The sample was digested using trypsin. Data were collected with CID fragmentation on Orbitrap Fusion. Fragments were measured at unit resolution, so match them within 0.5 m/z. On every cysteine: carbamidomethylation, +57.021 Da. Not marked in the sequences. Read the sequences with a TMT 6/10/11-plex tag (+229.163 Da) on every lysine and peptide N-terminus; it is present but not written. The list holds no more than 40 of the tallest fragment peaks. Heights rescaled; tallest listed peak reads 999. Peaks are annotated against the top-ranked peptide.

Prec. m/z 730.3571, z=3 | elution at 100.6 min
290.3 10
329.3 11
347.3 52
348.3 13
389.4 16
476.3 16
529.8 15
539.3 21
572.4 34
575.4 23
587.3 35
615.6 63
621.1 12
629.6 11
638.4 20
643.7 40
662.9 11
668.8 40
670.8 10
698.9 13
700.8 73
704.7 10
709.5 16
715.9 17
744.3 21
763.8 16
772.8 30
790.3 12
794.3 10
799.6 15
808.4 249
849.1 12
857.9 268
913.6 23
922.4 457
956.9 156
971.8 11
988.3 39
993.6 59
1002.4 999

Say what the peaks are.
347.3 is y3, 575.4 is y5, 643.7 is b9^2, 744.3 is b11^2, 772.8 is b12^2, 857.9 is b14^2, 922.4 is b15^2, 1002.4 is b16^2

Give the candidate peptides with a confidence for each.
HPHDIIDDINSGAVECPA (prob. 0.99)

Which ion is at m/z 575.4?
m/z 575.4 is labelled y5, which refers to the last 5 residues (VECPA), charge 1+.

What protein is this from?
Large ribosomal subunit protein uL11 (RPL12, P30050), residues 147 to 164.

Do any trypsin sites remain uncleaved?
No, none.

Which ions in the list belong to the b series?
b9, b11, b12, b14, b15 and b16.